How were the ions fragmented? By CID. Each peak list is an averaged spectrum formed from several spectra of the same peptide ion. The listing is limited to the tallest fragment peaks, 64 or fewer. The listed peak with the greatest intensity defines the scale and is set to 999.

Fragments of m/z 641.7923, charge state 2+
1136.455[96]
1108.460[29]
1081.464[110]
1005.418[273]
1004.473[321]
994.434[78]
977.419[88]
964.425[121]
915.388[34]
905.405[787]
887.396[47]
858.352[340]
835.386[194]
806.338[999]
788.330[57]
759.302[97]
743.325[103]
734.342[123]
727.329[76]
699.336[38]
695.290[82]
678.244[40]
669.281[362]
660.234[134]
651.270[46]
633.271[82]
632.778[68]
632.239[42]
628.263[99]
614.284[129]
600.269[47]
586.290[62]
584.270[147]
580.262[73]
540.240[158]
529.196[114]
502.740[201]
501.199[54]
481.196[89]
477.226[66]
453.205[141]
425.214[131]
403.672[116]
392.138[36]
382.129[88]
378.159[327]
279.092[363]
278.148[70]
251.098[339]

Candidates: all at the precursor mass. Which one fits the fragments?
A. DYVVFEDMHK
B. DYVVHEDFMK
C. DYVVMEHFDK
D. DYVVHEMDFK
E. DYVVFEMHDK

Final answer: B, DYVVHEDFMK. Ion matches (b and y): 11 for A, 19 for B, 11 for C, 15 for D and 11 for E.

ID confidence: very strong
Peak assignments:
ion	m/z
a2	251.098
y2	278.148
b2	279.092
b3	378.159
internal HED	382.129
internal EDF	392.138
y6++	403.672
y3	425.214
y7++	453.205
b4	477.226
internal VHED	481.196
y8++	502.740
internal HEDF	529.196
y4	540.240
y9++	584.270
a5	586.290
b5	614.284
precursor-H2O++	632.778
precursor-NH3++	633.271
y5-H2O	651.270
y5	669.281
b6	743.325
y6-H2O	788.330
y6	806.338
b7	858.352
y7-H2O	887.396
y7	905.405
a8	977.419
y8	1004.473
b8	1005.418
a9	1108.460
b9	1136.455